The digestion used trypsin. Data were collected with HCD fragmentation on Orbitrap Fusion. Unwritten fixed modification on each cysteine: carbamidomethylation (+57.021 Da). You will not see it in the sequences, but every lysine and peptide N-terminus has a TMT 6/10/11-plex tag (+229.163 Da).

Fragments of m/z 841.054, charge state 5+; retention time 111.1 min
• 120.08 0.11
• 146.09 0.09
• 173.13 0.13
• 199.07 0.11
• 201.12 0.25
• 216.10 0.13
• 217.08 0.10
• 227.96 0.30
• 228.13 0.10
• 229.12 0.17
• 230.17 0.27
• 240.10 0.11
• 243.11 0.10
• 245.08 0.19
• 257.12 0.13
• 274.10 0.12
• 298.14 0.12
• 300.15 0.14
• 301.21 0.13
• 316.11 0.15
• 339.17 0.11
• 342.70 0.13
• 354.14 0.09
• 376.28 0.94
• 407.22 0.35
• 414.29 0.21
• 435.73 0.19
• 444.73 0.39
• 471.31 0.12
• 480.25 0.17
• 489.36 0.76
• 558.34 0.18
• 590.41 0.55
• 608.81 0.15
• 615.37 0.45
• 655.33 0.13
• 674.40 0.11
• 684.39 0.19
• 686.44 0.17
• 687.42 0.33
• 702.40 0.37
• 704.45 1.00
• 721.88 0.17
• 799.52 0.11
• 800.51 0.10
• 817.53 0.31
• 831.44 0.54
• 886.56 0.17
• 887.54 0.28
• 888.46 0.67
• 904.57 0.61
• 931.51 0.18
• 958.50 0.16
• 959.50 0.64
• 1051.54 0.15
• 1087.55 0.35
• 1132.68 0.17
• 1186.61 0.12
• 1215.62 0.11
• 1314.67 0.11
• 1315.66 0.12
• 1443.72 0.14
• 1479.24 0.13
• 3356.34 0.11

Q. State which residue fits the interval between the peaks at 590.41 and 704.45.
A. The step is 114.04; asparagine (N) has residue mass 114.04 and matches it.

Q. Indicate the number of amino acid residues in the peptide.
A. A total of 35 residues.

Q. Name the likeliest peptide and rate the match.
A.
1) AIGSGSEGAQQNLQDLFRPDLTLDEAIDISLNTLK (99%)

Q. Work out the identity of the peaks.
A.
376.28  y1+
489.36  y2+
590.41  y3+
704.45  y4+
817.53  y5+
904.57  y6+
1132.68  y8+
301.21  b1+
414.29  b2+
471.31  b3+
558.34  b4+
615.37  b5+
702.40  b6+
831.44  b7+
888.46  b8+
959.50  b9+
1087.55  b10+
1215.62  b11+
1051.54  b18++
686.44  y4-H2O+
687.42  y4-NH3+
799.52  y5-H2O+
800.51  y5-NH3+
886.56  y6-H2O+
887.54  y6-NH3+
684.39  b6-H2O+
674.40  a6+
931.51  a9+
173.13  internal IS-CO
199.07  internal SE-H2O
201.12  internal IS
216.10  internal NT
217.08  internal SE
228.13  internal NL
229.12  internal DL
243.11  internal QN
245.08  internal DE
257.12  internal QQ
274.10  internal GSE
300.15  internal AID
316.11  internal DEA
655.33  internal PDLTLD
120.08  imm. F
230.17  whole tag

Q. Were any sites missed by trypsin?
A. No missed sites.

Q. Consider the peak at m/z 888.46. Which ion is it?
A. The peak at m/z 888.46 is assigned to b8+, which represents the first 8 residues (AIGSGSEG), charge 1+.